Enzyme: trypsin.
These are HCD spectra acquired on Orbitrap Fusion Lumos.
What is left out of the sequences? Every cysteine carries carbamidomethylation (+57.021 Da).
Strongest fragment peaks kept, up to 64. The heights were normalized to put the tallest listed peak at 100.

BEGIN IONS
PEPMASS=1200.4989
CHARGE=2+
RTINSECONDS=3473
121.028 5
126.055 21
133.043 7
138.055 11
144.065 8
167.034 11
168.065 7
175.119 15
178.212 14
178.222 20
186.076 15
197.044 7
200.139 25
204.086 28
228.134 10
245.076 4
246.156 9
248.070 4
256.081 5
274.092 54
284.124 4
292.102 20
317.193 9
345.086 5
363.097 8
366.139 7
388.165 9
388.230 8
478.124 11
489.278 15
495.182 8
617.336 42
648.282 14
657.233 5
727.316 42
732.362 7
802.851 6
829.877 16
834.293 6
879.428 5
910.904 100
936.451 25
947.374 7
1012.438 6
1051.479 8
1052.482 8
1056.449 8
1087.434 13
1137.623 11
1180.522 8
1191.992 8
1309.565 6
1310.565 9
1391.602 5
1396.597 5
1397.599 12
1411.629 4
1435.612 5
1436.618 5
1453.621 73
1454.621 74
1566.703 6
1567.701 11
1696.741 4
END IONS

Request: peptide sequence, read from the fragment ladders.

The precursor appears at m/z 1200.4989 with charge 2+; its neutral mass is 2398.983 Da.

y series | from C-terminus | start H2O + H+ (19.018):
y1 175.119: +156.101 = R
y2 246.156: +71.037 = A
y3 317.193: +71.037 = A
y4 388.230: +71.037 = A
y5 489.278: +101.048 = T
y(n) 617.336: +128.058 = a gap that could be Q, or A + G
y(n) 732.362: +115.026 = D
y(n) 879.428: +147.066 = F
y(n) 936.451: +57.023 = G
y(n) 1051.479: +115.028 = D
y(n) 1180.522: +129.043 = E
y(n) 1309.565: +129.043 = E
y(n) 1396.597: +87.032 = S
y(n) 1453.621: +57.024 = G
y(n) 1566.703: +113.082 = L/I
From the end of the y ladder to the whole peptide (MH+): 833.29 = residues left unassigned

Series: b; read from: N-terminus; start: a proton (1.007):
b2 228.134: +227.127 = a gap that could be A + R, or L/I + N, or Q + V
b3 388.165: +160.031 = C(+57.02)
b(n) 834.293: +446.128 = residues left unassigned
b(n) 947.374: +113.081 = L/I

What the steps support is <gap 227.127>C<gap 446.128>LGSEEDGFD<gap 128.058>TAAAR; they leave the rest open. L stands for leucine or isoleucine, which have the same mass.

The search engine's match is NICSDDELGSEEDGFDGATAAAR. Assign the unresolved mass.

NI weighs 227.127, for the gap of 227.127.
SDDE weighs 446.129, for the gap of 446.128.
GA weighs 128.059, for the gap of 128.058.
Its calculated mass is 2398.982 Da, and the precursor gives 2398.983.

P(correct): 99%
Fragment matches: 175.119: y1, 246.156: y2, 317.193: y3, 388.230: y4, 489.278: y5, 617.336: y7, 732.362: y8, 879.428: y9, 936.451: y10, 1051.479: y11, 1180.522: y12, 1309.565: y13, 1396.597: y14, 1453.621: y15, 727.316: y15^2, 1566.703: y16, 228.134: b2, 388.165: b3, 834.293: b7, 947.374: b8, 1435.612: y15-H2O, 200.139: a2, 1191.992: precursor-NH3^2, 345.086: int. CSD-H2O, 363.097: int. CSD, 478.124: int. CSDD, 133.043: imm(C(cam)), 1052.482: y11 M+1, 1310.565: y13 M+1, 1436.618: y15-H2O M+1, 1454.621: y15 M+1, 1567.701: y16 M+1